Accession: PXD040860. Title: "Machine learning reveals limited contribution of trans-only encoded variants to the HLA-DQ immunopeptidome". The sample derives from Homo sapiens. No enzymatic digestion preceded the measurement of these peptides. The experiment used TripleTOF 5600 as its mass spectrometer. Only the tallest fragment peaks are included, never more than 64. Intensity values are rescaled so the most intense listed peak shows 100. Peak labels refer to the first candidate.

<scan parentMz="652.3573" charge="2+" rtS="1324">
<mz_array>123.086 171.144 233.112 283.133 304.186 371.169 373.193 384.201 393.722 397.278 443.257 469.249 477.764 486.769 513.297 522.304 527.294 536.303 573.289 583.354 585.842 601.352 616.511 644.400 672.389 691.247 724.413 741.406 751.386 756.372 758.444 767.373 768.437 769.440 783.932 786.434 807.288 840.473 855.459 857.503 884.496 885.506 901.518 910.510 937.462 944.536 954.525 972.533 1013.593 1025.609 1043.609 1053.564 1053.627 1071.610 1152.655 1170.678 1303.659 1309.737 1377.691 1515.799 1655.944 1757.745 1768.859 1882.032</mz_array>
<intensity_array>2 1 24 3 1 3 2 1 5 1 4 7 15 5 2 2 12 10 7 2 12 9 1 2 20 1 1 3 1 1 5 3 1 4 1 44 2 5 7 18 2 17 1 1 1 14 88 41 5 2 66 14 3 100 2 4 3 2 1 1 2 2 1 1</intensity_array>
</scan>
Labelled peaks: {"233.11": "y2", "304.19": "b2", "393.72": "b7++", "443.26": "b8++", "477.76": "b9-H2O++", "486.77": "b9++", "527.29": "b10-H2O++", "536.30": "b10++", "585.84": "b11++", "601.35": "b5", "644.40": "a6", "672.39": "b6", "758.44": "a7", "768.44": "b7-H2O", "786.43": "b7", "857.50": "a8", "885.51": "b8", "944.54": "a9", "954.53": "b9-H2O", "972.53": "b9", "1043.61": "a10", "1071.61": "b10", "1152.66": "b11-H2O", "1170.68": "b11"}
Sequence: FRVPTANVSVVD (confidence 99%)
Mods: none
Calculated mass: 1302.6932 Da
Mass error: +5.2 ppm
Share of listed intensity explained: 83%
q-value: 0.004
From protein: Glyceraldehyde-3-phosphate dehydrogenase (GAPDH, P04406)
Organism: Homo sapiens